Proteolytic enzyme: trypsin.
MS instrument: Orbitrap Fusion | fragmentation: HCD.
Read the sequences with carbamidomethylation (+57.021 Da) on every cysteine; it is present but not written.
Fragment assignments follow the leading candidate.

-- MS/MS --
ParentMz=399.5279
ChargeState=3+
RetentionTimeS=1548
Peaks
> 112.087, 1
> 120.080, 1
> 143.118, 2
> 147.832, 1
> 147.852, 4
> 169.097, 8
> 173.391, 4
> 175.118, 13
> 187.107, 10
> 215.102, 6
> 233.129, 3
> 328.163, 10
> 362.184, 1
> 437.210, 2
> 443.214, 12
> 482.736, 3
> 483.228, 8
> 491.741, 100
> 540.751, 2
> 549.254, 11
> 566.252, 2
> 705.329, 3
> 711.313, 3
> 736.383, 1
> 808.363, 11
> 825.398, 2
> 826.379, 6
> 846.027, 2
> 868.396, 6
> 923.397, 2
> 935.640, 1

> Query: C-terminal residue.
R, that is, arginine.

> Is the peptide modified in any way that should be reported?
None.

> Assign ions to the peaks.
491.741 is y7++ | 175.118 is y1 | 443.214 is y6++ | 549.254 is y8++ | 808.363 is int. PYREFD | 187.107 is a2 | 328.163 is y7+++ | 483.228 is y7-NH3++ | 868.396 is y6-NH3 | 215.102 is b2 | 482.736 is y7-H2O++ | 705.329 is y5-NH3 | 566.252 is y4 | 437.210 is y3 | 112.087 is imm R-NH3 | 120.080 is imm F

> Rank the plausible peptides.
VDPYREFDR
Reliability: almost certain
Alternatives: none